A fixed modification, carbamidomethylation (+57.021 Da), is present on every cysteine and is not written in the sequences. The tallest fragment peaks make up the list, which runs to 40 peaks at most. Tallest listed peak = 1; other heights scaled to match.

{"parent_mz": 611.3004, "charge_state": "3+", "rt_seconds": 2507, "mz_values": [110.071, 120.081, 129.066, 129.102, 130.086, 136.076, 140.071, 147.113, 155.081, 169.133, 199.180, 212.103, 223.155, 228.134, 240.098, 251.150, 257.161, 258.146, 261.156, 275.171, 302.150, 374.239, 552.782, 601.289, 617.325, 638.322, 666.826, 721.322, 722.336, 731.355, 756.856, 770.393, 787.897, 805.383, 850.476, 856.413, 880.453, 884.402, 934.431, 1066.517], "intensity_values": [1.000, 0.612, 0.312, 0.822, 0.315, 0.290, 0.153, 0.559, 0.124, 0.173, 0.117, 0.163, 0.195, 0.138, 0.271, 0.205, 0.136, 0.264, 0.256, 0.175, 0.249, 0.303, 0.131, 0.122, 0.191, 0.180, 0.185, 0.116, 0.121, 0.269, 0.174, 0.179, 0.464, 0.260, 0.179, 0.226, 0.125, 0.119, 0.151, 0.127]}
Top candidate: EQLERIEEGMDQINK (0.99)
Modified residues: none
Elemental formula: C75H126N22O29S
Calculated mass: 1830.8782 Da
Explained intensity: 43%
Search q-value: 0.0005
From protein: Synaptosomal-associated protein 25 (SNAP25, P60880)
Protein positions: 55-69
Organism: Homo sapiens
Measured neutral mass: 1830.879 Da
Stretches of unproven order: E1-Q2, E4-E7, G9-M10, D11-Q12
Fragment annotation: 129.102 [y1-H2O], 130.086 [y1-NH3], 147.113 [y1], 240.098 [b2-H2O], 261.156 [y2], 374.239 [y3], 617.325 [y5], 638.322 [b5-H2O], 721.322 [b12-NH3 2+], 731.355 [y12 2+], 787.897 [y13 2+], 805.383 [y7], 880.453 [b7-H2O], 934.431 [y8], 1066.517 [b9-H2O]

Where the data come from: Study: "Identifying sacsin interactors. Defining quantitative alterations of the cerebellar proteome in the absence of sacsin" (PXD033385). The study's record names Homo sapiens and Mus musculus. Experimental condition: strain: C57BL/6; material: cerebellum; genotype: wild type; extract: whole tissue lysate (8 M urea); method: Orbitrap Exploris 480. The sample was digested using trypsin. The fragmentation method was HCD.